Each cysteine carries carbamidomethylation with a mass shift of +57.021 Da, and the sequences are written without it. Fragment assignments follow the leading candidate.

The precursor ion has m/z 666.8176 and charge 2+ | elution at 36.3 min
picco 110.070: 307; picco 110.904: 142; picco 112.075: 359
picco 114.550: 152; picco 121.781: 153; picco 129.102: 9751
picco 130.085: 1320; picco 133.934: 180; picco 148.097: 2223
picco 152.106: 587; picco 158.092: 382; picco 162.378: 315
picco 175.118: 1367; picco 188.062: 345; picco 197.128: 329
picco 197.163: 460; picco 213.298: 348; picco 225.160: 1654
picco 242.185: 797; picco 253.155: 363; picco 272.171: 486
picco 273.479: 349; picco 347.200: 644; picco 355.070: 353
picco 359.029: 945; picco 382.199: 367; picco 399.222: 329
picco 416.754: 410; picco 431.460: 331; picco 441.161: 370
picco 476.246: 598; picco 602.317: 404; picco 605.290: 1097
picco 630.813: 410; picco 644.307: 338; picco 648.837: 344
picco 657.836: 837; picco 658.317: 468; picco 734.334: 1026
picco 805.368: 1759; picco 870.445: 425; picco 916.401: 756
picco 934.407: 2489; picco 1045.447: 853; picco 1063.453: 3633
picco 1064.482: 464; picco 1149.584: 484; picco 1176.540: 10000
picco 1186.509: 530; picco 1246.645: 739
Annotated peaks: 175.118 = y_1 | 347.200 = y_3 | 476.246 = y_4 | 605.290 = y_5 | 734.334 = y_6 | 805.368 = y_7 | 934.407 = y_8 | 1063.453 = y_9 | 1176.540 = y_10 | 399.222 = b_3 | 158.092 = y_1-17 | 916.401 = y_8-18 | 1045.447 = y_9-18 | 253.155 = b_2-17 | 382.199 = b_3-17 | 129.102 = a_1 | 242.185 = a_2 | 658.317 = precursor-17^2
Likeliest peptide: (me2)-QLEEAEEEATR
P(correct): 0.90
PTMs: dimethylation on the N-terminus
Monoisotopic mass: 1331.6205 Da
Error: +0.1 ppm
Explained intensity: 68%
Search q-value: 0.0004
Source protein: Myosin-10 (Myh10, Q61879)
Position in protein: 1885-1895
Neutral mass: 1331.621 Da
Order not fixed by the main ion series: A9-T10

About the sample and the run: The sample was prepared from Mus musculus. Experimental condition: strain: C57BL/6; material: primary cortical neurons (embryonic, 7 days in vitro); medium: neurobasal medium with B27; extract: N-terminal peptide enrichment (TAILS); fraction: fraction 1. The protease here was trypsin. Setup: LTQ Orbitrap, HCD.